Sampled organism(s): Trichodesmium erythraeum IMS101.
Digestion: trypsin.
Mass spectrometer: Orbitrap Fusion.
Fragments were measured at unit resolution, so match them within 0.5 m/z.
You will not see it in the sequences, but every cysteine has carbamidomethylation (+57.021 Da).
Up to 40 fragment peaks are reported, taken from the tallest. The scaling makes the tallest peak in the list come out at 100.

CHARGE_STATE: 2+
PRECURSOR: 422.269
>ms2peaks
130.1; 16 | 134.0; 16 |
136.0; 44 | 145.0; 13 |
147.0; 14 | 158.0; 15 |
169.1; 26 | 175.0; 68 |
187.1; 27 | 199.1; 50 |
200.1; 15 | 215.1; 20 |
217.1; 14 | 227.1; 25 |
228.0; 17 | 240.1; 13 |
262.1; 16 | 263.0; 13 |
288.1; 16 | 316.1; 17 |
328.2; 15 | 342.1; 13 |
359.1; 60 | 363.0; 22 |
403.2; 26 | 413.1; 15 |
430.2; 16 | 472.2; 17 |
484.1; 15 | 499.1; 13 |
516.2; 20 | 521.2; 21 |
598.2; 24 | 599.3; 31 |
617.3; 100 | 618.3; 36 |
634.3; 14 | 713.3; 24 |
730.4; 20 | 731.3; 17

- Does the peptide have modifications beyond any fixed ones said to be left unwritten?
  No, there is none to report.

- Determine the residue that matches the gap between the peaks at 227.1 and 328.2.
  The gap comes to 101.1. The residue that fits is threonine (T), residue mass 101.0.

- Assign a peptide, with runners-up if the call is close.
    ILTLLDR [confident, 98%]

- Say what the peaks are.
  * 158.0 = y1-NH3
* 175.0 = y1
* 199.1 = a2
* 227.1 = b2
* 328.2 = b3
* 403.2 = y3
* 413.1 = precursor-H2O(2+)
* 516.2 = y4
* 617.3 = y5
* 618.3 = y5 13C
* 730.4 = y6

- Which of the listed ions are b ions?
  b2 and b3.

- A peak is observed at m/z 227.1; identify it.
  At m/z 227.1: b2, corresponding to the first 2 residues (IL), charge 1+.

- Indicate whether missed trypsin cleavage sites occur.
  Missed cleavages: none.